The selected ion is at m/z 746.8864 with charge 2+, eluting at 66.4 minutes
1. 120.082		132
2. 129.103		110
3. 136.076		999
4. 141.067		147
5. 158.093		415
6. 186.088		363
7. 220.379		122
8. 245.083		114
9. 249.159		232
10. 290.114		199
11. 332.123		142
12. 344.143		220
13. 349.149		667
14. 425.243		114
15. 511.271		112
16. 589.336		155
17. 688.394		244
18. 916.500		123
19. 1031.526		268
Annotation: {"y5": 589.34, "y6 +V": 688.39, "y8 +EV": 916.50, "y9 +D": 1031.53, "b2 +NA": 186.09, "b3 +Y": 349.15, "b3-NH3": 332.12, "a2": 158.09, "int(DEV)": 344.14, "immonium Y": 136.08}
Proposed sequence: NAYIDEVVQQSVK [99%]
Theoretical neutral mass: 1491.7569 Da
Matched intensity: 74%
Cleavages seen: 6 of 12
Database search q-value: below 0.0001
From protein: S1 RNA binding domain (SPD_0802, A0A0H2ZMZ1)
Taxon: Streptococcus pneumoniae
Measured neutral mass: 1491.758 Da

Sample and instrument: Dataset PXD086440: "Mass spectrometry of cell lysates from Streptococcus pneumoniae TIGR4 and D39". Species listed for the study: Streptococcus pneumoniae TIGR4 and Streptococcus pneumoniae D39. The sample: strain: TIGR4; genotype: wild type; material: cell lysate; extract: size-exclusion fractions 4-5, >10 kDa, SDS-PAGE band. The protein sample was treated with trypsin for digestion. Spectra from Q Exactive HF.